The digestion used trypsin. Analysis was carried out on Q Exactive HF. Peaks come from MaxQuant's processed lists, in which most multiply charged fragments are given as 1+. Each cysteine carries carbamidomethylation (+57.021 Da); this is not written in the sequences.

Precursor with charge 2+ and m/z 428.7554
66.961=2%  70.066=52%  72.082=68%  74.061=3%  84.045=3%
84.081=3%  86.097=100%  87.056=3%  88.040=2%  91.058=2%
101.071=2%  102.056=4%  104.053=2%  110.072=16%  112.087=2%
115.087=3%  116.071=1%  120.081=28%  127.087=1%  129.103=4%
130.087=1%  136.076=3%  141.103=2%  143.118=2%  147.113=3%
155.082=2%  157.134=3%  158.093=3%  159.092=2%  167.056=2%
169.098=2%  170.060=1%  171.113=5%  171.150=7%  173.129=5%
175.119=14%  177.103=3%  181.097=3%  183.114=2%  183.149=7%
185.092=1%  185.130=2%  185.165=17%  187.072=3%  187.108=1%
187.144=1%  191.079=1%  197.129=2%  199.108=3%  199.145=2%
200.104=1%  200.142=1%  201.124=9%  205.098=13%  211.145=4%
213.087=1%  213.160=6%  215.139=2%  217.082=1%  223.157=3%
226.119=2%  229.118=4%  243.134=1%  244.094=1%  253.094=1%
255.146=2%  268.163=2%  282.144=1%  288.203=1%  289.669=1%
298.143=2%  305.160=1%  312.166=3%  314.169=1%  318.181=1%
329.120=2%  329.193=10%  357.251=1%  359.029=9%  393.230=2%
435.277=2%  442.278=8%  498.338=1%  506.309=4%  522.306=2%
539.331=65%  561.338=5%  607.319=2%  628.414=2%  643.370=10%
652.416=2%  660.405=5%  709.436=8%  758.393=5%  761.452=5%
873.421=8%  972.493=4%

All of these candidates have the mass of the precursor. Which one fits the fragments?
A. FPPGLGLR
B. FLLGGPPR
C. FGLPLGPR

FGLPLGPR, labeled C. The b and y ions that match come to 3 for A, 2 for B and 8 for C.

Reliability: confident, 99%
Fragment ions:
ion	m/z
P immonium	70.066
L/I immonium	86.097
R-NH3 immonium	112.087
F immonium	120.081
internal GP-CO	127.087
internal GL-CO	143.118
internal GP	155.082
y1-NH3	158.093
internal GL	171.113
y1	175.119
a2	177.103
internal LP-CO	183.149
b2	205.098
internal LP	211.145
y2-NH3	255.146
y3-NH3	312.166
b3	318.181
y3	329.193
y4	442.278
y5-NH3	522.306
y5	539.331
y6	652.416
y7	709.436